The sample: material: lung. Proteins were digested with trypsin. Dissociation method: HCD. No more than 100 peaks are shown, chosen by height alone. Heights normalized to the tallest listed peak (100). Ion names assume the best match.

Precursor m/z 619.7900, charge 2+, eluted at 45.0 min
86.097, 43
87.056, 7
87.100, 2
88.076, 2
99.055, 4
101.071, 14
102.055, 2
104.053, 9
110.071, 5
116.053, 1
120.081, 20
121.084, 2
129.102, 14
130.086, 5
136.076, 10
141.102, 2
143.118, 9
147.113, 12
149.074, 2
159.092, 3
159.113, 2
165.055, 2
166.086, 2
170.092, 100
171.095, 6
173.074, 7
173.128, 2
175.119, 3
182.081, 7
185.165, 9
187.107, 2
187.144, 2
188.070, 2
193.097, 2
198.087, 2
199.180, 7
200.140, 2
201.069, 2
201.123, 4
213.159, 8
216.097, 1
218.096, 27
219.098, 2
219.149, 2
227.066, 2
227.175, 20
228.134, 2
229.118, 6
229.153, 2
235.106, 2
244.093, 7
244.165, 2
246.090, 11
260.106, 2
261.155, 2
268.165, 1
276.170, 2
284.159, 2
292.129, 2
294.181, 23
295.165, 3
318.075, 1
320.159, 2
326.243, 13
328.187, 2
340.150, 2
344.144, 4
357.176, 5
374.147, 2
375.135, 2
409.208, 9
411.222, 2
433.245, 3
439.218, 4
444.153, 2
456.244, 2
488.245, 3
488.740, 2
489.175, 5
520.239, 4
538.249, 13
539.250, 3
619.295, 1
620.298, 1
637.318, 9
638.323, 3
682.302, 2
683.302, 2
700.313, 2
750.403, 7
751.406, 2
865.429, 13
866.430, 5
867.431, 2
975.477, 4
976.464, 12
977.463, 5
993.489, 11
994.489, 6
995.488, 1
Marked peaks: y1 +K (147.113); y2 +F (294.181); y3 +D (409.208); y4 +E (538.249); y5 +V (637.318); y6 +L (750.403); y7 +D (865.429); y8 +Q (993.489); b2 +NM (246.090); b3 +Q (374.147); b4 +D (489.175); y1-H2O (129.102); y1-NH3 (130.086); y2-H2O (276.170); y4-H2O (520.239); y8-H2O (975.477); y8-NH3 (976.464); y8-H2O(2+) (488.245); a1 (87.056); a2 (218.096); int. LV-CO (185.165); int. DL-CO (201.123); int. LV (213.159); int. QD-CO (216.097); int. DL (229.118); int. QD (244.093); int. MQ (260.106); int. DLV (328.187); int. VED (344.144); int. QDL (357.176); int. MQD (375.135); int. QDLV (456.244); Imm-L/I (86.097); Imm-Q (101.071); Imm-E (102.055); Imm-M (104.053); Imm-F (120.081); Imm-L/I+i (87.100); Imm-F+i (121.084); a2+i (219.098); y4+i (539.250); y5+i (638.323); y6+i (751.406); y7+i (866.430); y7+2i (867.431); y8-NH3+i (977.463); y8+i (994.489); y8+2i (995.488)
Proposed sequence: NMQDLVEDFK
Reliability: 0.80
Runners-up: [Carbamidomethyl]-GMQDLVEDFK [0.05]